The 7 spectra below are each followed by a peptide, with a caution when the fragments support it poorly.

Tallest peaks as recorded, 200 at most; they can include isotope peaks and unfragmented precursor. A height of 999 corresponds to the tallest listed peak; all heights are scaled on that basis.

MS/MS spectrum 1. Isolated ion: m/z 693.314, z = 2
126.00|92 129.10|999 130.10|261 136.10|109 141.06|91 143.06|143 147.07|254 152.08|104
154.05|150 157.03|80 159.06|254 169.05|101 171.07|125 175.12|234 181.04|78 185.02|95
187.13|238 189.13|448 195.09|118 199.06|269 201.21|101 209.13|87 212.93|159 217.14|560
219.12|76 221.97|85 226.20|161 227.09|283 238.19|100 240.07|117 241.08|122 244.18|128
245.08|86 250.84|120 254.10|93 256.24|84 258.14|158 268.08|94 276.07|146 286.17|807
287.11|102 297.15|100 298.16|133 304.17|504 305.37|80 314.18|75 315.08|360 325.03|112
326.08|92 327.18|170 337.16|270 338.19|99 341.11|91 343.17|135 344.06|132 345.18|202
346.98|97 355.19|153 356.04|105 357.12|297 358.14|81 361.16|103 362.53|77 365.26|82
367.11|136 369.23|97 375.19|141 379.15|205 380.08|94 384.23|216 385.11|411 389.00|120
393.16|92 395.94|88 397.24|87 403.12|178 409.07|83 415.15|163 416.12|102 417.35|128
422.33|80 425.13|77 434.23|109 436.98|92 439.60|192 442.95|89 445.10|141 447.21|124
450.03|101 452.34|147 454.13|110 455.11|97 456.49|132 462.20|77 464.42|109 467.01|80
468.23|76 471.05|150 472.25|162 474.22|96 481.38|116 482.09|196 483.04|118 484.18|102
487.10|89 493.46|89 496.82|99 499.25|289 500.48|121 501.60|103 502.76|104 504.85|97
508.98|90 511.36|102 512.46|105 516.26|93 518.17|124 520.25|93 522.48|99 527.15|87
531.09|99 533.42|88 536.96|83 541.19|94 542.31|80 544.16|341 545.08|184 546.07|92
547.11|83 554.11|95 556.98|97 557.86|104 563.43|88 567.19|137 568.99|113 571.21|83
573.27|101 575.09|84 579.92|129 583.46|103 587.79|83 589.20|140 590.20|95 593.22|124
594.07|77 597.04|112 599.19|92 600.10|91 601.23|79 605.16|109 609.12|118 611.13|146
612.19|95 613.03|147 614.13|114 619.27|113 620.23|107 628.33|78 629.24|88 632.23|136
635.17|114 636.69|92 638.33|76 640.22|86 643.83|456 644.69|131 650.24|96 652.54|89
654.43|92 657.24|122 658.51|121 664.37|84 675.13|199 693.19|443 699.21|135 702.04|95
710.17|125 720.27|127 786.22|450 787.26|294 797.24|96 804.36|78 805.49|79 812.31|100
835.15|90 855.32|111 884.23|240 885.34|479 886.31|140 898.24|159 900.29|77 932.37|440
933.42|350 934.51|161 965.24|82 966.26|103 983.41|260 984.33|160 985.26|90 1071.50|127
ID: SESVVSSLDS(+79.97)PAK - 0.99
Assignments:
129.10	y(1)-H2O
147.07	y(1)
189.13	a(2)
199.06	b(2)-H2O
217.14	b(2)
276.07	a(3)
286.17	b(3)-H2O
304.17	b(3)
315.08	y(3)
384.23	y(4)-H3PO4
385.11	b(4)-H2O
403.12	b(4)
482.09	y(4)
499.25	y(5)-H3PO4
589.20	b(6)
643.83	precursor-H3PO4²⁺
710.17	y(6)
786.22	y(8)-H3PO4
787.26	y(8)-H3PO4 13C
797.24	y(7)
884.23	y(8)
885.34	y(9)-H3PO4
983.41	y(9)
984.33	y(9) 13C
1071.50	y(11)-H3PO4 or b(10)

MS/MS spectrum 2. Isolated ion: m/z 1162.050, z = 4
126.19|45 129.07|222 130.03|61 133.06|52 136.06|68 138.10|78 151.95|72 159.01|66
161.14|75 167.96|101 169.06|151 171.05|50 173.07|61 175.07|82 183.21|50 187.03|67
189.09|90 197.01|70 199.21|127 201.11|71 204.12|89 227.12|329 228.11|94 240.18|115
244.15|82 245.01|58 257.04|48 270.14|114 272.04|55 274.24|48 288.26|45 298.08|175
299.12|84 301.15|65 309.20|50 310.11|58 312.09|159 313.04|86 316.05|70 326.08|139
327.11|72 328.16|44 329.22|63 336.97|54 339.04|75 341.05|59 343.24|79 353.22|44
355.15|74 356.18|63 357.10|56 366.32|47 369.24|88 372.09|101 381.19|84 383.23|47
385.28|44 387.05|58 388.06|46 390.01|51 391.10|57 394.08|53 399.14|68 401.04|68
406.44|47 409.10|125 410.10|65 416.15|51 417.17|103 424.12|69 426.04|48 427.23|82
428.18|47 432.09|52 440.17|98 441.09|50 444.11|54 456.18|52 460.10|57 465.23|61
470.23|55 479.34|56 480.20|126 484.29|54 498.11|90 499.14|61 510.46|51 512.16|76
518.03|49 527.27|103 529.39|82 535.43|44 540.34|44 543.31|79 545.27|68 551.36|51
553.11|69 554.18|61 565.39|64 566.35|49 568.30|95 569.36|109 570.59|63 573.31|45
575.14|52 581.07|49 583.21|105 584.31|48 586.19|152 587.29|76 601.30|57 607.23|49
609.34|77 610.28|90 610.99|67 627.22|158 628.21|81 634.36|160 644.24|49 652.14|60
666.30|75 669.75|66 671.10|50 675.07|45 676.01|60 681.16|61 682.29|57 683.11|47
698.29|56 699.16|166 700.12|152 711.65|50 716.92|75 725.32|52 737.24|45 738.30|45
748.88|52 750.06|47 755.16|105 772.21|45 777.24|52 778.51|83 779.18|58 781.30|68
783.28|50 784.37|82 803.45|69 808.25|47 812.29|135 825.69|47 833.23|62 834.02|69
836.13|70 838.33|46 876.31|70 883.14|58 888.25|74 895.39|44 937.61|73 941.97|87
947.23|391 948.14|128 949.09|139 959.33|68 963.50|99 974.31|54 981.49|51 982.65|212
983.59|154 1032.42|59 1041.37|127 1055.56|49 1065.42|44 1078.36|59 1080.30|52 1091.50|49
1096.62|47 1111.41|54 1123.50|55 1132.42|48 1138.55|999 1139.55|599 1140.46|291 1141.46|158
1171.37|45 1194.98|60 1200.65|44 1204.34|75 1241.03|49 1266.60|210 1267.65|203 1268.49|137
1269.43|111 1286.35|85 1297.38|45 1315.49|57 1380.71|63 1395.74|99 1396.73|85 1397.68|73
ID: not identified

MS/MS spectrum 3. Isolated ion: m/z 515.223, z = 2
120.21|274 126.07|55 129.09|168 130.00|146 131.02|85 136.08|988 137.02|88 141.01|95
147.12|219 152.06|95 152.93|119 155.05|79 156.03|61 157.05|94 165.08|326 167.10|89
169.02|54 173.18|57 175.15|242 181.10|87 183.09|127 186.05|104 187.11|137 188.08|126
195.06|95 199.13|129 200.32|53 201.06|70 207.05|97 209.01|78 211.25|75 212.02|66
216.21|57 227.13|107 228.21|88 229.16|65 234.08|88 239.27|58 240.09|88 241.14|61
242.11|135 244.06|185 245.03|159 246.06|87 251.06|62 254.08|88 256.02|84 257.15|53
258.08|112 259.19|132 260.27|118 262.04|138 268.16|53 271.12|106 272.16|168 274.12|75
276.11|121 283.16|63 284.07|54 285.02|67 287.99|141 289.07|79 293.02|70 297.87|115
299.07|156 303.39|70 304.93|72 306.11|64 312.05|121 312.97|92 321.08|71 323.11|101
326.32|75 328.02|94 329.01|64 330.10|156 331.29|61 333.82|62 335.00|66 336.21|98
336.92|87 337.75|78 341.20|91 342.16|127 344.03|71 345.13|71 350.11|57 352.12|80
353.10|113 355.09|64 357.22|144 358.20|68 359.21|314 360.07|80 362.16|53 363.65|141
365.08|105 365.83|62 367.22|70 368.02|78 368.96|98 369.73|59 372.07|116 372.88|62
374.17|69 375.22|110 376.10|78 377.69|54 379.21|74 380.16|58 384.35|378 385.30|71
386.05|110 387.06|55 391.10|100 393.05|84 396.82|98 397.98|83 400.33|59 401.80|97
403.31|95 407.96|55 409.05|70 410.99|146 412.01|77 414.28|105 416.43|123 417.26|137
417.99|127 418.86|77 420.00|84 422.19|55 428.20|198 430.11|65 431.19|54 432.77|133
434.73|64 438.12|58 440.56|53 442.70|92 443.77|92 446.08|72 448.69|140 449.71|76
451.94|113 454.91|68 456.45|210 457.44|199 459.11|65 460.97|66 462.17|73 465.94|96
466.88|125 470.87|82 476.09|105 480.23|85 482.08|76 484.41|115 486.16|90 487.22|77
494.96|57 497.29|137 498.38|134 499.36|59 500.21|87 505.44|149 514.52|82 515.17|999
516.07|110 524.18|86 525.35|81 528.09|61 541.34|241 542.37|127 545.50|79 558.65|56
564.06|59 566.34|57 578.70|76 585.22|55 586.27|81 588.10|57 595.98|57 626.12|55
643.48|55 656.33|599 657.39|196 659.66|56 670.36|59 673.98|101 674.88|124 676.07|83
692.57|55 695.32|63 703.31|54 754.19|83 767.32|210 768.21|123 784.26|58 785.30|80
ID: FQDLS(+79.97)PSR - 0.99
Assignments:
175.15	y(1)
258.08	b(2)-H2O
259.19	b(2)-NH3
262.04	y(2)
276.11	b(2)
359.21	y(3)
360.07	y(3) 13C
374.17	b(3)-NH3
391.10	b(3)
428.20	y(4)-H3PO4
541.34	y(5)-H3PO4
656.33	y(6)-H3PO4
657.39	y(6)-H3PO4 13C
670.36	b(6)-H3PO4
754.19	y(6)

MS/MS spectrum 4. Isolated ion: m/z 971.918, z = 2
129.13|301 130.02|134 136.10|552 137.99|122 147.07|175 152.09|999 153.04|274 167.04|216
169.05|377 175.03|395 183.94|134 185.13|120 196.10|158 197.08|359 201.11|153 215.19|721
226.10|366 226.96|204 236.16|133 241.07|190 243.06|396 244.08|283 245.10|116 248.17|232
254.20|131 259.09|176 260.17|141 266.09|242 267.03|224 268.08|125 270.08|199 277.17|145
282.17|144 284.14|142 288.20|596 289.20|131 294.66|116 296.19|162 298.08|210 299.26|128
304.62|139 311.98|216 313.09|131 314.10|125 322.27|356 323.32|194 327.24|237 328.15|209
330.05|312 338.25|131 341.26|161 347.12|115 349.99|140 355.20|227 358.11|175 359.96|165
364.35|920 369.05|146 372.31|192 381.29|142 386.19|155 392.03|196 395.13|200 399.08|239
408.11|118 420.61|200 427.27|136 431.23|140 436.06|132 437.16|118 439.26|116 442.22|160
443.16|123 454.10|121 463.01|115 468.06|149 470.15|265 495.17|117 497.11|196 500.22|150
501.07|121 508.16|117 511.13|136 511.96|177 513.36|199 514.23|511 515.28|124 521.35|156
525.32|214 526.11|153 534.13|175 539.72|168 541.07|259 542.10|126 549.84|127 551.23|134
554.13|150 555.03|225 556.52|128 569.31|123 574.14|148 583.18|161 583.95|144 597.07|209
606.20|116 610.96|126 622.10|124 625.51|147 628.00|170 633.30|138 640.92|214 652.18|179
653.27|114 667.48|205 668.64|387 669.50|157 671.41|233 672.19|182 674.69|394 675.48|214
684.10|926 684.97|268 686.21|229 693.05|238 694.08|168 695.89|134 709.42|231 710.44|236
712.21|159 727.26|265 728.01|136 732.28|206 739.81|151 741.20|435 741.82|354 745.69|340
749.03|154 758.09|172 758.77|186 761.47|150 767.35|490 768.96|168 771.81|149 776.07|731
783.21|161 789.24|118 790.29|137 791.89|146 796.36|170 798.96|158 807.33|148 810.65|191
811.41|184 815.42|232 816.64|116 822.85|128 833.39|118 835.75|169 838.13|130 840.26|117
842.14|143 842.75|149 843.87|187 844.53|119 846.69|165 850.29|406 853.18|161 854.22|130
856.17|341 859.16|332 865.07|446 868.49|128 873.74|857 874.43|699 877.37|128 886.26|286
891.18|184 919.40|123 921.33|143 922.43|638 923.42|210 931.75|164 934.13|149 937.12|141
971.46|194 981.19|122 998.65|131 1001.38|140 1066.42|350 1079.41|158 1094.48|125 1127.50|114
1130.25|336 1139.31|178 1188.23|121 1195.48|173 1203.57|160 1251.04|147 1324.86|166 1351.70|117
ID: VPSDSS(+79.97)LGT(+79.97)PDGRPELR - 0.55; else VPSDS(+79.97)SLGT(+79.97)PDGRPELR - 0.30; else VPS(+79.97)DSSLGT(+79.97)PDGRPELR - 0.05
The peaks do not settle the modification site.
Assignments (top candidate):
169.05	a(2)
175.03	y(1)
197.08	b(2)
266.09	b(3)-H2O
284.14	b(3)
288.20	y(2)
399.08	b(4)
514.23	y(4)
515.28	y(4) 13C
727.26	y(6)
873.74	y(15)²⁺ or y(16)-H3PO4²⁺

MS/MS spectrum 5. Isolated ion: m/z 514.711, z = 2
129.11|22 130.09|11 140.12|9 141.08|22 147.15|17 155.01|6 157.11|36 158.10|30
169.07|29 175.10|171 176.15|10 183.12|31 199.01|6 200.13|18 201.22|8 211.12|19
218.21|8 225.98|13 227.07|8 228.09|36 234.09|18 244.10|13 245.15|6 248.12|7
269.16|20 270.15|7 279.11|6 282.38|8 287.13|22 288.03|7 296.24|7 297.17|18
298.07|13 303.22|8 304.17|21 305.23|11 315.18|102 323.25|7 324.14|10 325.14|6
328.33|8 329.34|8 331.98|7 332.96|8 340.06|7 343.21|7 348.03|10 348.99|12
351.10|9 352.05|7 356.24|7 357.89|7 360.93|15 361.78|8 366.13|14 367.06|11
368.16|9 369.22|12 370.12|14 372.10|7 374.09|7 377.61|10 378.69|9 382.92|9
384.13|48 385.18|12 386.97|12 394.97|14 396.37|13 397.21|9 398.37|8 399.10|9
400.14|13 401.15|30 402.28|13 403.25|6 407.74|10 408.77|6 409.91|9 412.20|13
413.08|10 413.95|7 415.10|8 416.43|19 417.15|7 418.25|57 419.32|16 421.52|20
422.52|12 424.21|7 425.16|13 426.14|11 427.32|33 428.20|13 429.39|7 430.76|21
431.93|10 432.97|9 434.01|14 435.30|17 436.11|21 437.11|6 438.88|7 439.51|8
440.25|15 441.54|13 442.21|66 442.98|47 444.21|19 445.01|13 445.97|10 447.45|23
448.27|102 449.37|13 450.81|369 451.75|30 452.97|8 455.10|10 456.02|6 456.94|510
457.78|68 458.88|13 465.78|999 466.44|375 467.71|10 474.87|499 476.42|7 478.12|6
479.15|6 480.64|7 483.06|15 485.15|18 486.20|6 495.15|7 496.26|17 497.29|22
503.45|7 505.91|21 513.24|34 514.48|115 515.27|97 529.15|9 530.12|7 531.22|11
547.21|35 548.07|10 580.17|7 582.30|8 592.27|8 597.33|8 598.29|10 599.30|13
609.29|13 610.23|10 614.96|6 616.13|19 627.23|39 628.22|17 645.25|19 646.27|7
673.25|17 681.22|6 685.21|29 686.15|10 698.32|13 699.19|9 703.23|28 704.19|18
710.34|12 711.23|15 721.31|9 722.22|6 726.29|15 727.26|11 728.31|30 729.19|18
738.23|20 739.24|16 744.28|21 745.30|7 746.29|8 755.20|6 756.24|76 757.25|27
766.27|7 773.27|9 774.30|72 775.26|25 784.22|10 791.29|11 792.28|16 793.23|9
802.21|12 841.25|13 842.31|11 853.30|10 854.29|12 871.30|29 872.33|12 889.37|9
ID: RASS(+79.97)ENER - 0.95
Assignments:
129.11	a(1)
157.11	y(1)-H2O
175.10	y(1)
228.09	b(2)
304.17	y(2)
315.18	b(3)
384.13	b(4)-H3PO4
385.18	b(4)-H3PO4 13C
418.25	y(3)
419.32	y(3) 13C
465.78	precursor-H3PO4²⁺
547.21	y(4)
548.07	y(4) 13C
627.23	b(6)-H3PO4
628.22	b(6)-H3PO4 13C
703.23	y(6)-H3PO4
756.24	b(7)-H3PO4
757.25	b(7)-H3PO4 13C
774.30	y(7)-H3PO4
775.26	y(7)-H3PO4 13C

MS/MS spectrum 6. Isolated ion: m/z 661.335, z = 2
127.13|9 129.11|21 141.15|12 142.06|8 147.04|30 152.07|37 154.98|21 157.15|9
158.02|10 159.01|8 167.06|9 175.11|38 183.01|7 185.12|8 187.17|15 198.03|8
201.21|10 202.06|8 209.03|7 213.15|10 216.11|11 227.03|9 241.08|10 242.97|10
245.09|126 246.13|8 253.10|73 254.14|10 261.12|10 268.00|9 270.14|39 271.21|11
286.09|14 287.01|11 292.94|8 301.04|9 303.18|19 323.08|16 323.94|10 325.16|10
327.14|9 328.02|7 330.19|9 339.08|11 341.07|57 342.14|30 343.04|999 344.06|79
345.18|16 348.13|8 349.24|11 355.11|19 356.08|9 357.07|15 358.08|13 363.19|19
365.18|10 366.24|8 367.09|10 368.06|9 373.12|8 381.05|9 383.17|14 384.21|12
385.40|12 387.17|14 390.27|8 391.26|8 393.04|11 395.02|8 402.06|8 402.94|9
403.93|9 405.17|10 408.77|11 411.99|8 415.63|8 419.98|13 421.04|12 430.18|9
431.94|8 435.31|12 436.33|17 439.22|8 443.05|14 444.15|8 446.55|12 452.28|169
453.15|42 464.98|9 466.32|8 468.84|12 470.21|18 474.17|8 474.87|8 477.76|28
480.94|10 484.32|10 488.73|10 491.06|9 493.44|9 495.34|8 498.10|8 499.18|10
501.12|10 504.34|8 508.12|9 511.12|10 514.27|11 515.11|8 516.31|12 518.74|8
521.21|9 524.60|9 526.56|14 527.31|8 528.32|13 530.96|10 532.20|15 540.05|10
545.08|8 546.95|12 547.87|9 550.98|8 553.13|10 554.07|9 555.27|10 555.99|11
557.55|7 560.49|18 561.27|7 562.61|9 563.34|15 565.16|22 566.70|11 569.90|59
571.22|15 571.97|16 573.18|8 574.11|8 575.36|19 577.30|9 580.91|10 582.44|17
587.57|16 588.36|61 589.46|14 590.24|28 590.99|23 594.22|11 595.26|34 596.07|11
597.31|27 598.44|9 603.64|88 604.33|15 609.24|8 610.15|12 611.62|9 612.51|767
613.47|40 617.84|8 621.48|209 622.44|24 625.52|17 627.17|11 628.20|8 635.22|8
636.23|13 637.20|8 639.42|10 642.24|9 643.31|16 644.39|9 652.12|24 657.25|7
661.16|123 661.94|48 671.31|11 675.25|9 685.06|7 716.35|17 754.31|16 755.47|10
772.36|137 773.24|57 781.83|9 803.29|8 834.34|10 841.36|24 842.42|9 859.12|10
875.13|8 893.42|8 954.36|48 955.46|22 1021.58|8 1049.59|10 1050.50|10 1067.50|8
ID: LRLS(+79.97)PSPTSQR - 0.95
Assignments:
175.11	y(1)
253.10	b(2)-NH3
270.14	b(2)
452.28	b(4)-H3PO4
453.15	b(4)-H3PO4 13C
477.76	y(9)-H3PO4²⁺
588.36	y(5)
589.46	y(5) 13C
612.51	precursor-H3PO4²⁺
772.36	y(7)
773.24	y(7) 13C
841.36	y(8)-H3PO4
842.42	y(8)-H3PO4 13C
954.36	y(9)-H3PO4
955.46	y(9)-H3PO4 13C

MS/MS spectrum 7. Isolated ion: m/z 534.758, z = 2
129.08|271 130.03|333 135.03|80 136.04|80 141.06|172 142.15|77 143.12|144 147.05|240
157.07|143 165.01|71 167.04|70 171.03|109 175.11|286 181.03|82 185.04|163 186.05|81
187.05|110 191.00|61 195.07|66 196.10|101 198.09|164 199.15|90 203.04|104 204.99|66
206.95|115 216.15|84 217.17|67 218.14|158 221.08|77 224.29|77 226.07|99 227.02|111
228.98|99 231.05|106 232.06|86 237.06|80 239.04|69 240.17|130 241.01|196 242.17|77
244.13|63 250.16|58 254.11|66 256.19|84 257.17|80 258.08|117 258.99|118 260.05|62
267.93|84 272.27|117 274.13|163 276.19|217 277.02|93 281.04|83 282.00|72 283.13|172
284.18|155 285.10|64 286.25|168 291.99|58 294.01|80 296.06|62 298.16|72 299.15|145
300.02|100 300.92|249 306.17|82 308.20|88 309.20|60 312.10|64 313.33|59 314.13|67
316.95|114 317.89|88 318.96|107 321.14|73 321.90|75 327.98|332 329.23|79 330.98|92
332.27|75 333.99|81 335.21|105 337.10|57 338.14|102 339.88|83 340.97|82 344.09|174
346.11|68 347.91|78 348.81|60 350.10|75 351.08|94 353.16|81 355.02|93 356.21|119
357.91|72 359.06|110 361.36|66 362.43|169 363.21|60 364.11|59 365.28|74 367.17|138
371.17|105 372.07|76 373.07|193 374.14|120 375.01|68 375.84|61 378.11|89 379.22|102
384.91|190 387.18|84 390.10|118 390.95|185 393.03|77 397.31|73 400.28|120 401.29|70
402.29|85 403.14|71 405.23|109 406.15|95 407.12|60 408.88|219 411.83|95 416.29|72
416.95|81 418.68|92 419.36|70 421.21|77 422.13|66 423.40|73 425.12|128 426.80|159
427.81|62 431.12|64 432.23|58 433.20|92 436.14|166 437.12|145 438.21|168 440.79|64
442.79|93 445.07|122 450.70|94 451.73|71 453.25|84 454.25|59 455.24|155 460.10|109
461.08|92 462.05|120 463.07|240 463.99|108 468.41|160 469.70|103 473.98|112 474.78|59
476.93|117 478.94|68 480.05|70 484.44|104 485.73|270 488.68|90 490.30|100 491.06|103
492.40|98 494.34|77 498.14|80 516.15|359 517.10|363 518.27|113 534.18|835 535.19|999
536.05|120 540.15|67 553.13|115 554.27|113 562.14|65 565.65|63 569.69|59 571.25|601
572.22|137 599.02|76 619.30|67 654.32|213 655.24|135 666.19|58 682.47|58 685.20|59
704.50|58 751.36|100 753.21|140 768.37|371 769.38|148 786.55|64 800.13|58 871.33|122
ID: TTNT(+79.97)PTVVR - 0.85; else TT(+79.97)NTPTVVR - 0.05
The peaks do not settle the modification site.
Assignments (top candidate):
175.11	y(1) or a(2)
185.04	b(2)-H2O
203.04	b(2)
274.13	y(2)
316.95	b(3)
373.07	y(3)
384.91	y(7)-H3PO4²⁺
485.73	precursor-H3PO4²⁺
498.14	b(4)
571.25	y(5)
572.22	y(5) 13C
654.32	y(6)-H3PO4
768.37	y(7)-H3PO4
769.38	y(7)-H3PO4 13C

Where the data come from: Sample origin: Mus musculus. These spectra were measured on Orbitrap Fusion Lumos. Fragment m/z values are accurate only to about 0.5.